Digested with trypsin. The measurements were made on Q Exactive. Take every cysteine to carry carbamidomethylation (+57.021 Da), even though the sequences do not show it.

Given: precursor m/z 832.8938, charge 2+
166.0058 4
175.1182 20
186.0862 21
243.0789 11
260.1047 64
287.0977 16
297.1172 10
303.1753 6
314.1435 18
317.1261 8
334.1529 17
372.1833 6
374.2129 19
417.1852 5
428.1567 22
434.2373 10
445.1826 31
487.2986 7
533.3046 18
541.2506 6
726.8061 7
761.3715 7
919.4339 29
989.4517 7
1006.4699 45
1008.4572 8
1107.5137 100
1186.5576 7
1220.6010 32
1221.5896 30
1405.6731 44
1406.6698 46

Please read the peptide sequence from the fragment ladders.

The neutral mass is 1663.773 Da for the 2+ precursor at m/z 832.8938.

y series, read from the C-terminus, starting from water plus a proton (19.018):
y1 175.1182: +156.1004 = R
y2 303.1753: +128.0571 = Q
y3 374.2129: +71.0376 = A
y4 487.2986: +113.0857 = L/I
y6 761.3715: +274.0729 = a gap consistent with C(+57.02) + N
y8 919.4339: +158.0624 = a gap consistent with A + S, or G + T
y9 1006.4699: +87.0360 = S
y10 1107.5137: +101.0438 = T
y11 1220.6010: +113.0873 = L/I
y13 1405.6731: +185.0721 = a gap consistent with A + N, or G + Q
MH+ exceeds the last y ion by 259.11, corresponding to a gap consistent with C(+57.02) + V, or M + Q

We read the b series from the N-terminus, starting from a proton (1.007):
b2 260.1047: +259.0974 = a gap consistent with C(+57.02) + V, or M + Q
b3 317.1261: +57.0214 = G
b4 445.1826: +128.0565 = Q

These singly charged ions give only part of the sequence: <gap 259.0974>GQLTS<gap 158.0624><gap 274.0729>LAQR. Mass does not tell L from I, so L stands for either.

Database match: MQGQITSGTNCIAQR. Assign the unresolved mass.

Gap 259.0974 -> MQ (259.099)
Gap 158.0624 -> GT (158.069)
Gap 274.0729 -> NC(cam) (274.074)
Calculated mass 1663.777 Da; observed 1663.773 Da.

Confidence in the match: very strong, 99%
Ion assignments: {"y10+": 1107.5137, "b2+": 260.1047, "y13+ 13C": 1406.6698, "y9+": 1006.4699, "y13+": 1405.6731, "y11+": 1220.6010, "b4+": 445.1826, "y8+": 919.4339, "b4-NH3+": 428.1567, "QG internal": 186.0862, "y1+": 175.1182, "y3+": 374.2129, "QGQ internal": 314.1435, "b2-NH3+": 243.0789, "b3+": 317.1261, "y6+": 761.3715, "y4+": 487.2986, "y9-NH3+": 989.4517, "y2+": 303.1753}